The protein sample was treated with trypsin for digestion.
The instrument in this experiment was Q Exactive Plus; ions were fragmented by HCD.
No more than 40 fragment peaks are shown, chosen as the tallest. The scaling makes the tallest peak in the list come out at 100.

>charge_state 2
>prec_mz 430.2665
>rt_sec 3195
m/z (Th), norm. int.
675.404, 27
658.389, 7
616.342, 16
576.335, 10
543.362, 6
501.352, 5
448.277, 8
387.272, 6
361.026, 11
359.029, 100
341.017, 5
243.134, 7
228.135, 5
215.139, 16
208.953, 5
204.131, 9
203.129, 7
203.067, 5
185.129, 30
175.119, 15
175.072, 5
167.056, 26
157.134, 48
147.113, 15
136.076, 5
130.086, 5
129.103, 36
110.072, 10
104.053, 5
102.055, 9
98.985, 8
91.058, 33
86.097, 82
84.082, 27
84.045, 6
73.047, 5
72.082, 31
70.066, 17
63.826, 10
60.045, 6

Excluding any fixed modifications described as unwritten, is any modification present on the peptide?
No.

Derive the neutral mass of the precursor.
The value is 858.518 Da, the product of (m/z − 1.00728) and 2.

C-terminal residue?
Lysine, i.e. K.

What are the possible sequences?
ALVQTVTK
Conf.: almost certain, 99%

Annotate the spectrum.
86.097 is imm(L/I), 157.134 is a2, 129.103 is y1-18, 72.082 is imm(V), 185.129 is b2, 675.404 is y6, 84.082 is imm(K-17), 147.113 is y1, 576.335 is y5, 448.277 is y4, 84.045 is imm(Q-17), 130.086 is y1-17

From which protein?
Nipped-B protein (Nipped-B, Q7PLI2), residues 1781 to 1788 (not unique: other genes encoding it, 1).